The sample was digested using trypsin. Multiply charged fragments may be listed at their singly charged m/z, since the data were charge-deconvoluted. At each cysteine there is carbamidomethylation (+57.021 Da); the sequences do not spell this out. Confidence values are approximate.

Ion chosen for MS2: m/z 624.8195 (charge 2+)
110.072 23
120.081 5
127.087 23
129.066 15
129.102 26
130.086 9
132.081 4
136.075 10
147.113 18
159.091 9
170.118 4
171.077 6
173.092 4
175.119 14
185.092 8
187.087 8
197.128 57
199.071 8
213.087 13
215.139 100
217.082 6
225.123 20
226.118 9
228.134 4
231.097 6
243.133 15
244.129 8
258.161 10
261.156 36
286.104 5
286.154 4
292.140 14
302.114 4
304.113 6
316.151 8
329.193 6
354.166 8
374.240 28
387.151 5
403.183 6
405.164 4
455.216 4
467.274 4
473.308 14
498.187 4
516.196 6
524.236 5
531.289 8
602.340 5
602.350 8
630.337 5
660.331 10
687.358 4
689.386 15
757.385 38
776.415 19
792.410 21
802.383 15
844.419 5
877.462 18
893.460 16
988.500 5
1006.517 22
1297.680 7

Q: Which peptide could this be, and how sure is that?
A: EIETSSEVLNK
Confidence: high, 99%

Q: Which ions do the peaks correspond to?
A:
215.139	a2
261.156	y2
374.240	y3
129.102	y1-H2O
225.123	b2-H2O
776.415	y7
877.462	y8
147.113	y1
243.133	b2
689.386	y6
473.308	y4
213.087	internal ET-H2O
130.086	y1-NH3
316.151	internal SEV
602.350	y5
244.129	y2-NH3
199.071	internal SE-H2O
354.166	b3-H2O
304.113	internal SSE
217.082	internal SE
403.183	internal SSEV
231.097	internal ET
286.104	internal SSE-H2O
455.216	b4-H2O
228.134	internal LN
405.164	internal ETSS

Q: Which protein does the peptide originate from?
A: SFRICE_005722 (SFRICE_005722, A0A2H1VHI9, Spodoptera frugiperda), residues 471 to 481; it is shared, with other genes numbering 1.